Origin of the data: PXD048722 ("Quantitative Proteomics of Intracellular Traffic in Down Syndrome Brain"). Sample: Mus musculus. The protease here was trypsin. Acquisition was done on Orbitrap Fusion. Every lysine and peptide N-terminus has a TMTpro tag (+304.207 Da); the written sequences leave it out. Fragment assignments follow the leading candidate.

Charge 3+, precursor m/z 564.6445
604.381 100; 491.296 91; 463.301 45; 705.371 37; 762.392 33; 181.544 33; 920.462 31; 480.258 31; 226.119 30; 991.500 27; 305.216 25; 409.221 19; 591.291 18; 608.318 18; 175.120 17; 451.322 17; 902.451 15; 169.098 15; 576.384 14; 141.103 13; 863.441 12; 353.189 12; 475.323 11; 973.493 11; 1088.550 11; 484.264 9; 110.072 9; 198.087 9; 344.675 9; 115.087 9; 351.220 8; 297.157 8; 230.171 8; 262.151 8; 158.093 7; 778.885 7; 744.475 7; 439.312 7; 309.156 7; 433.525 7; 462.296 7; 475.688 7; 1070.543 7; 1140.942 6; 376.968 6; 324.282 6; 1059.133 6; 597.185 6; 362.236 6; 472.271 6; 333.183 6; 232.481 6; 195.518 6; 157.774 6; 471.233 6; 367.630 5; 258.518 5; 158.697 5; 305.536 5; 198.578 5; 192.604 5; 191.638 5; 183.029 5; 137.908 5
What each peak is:
175.120,y1
262.151,y2
409.221,y3
480.258,y4
608.318,y5
705.371,y6
353.189,y6^2+
762.392,y7
863.441,y8
920.462,y9
991.500,y10
1088.550,y11
491.296,b1
604.381,b2
158.093,y1-NH3
591.291,y5-NH3
344.675,y6-NH3^2+
902.451,y9-H2O
973.493,y10-H2O
1070.543,y11-H2O
463.301,a1
576.384,a2
141.103,int. PA-CO
169.098,int. PA
226.119,int. PQ
297.157,int. PQA
305.216,whole tag
Peptide call: WLPAGTGPQAFSR
Estimated probability: 99%
Modifications: only the fixed ones | Calculated monoisotopic mass: 1690.9116 Da | Precursor mass error: +0.1 ppm | Explained intensity: 70% | Cleavages seen: 12 of 12 | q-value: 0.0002 | Protein match: Vasodilator-stimulated phosphoprotein (Vasp, P70460) | Protein positions: 23-35 | Organism: Mus musculus | Measured neutral mass: 1690.912 Da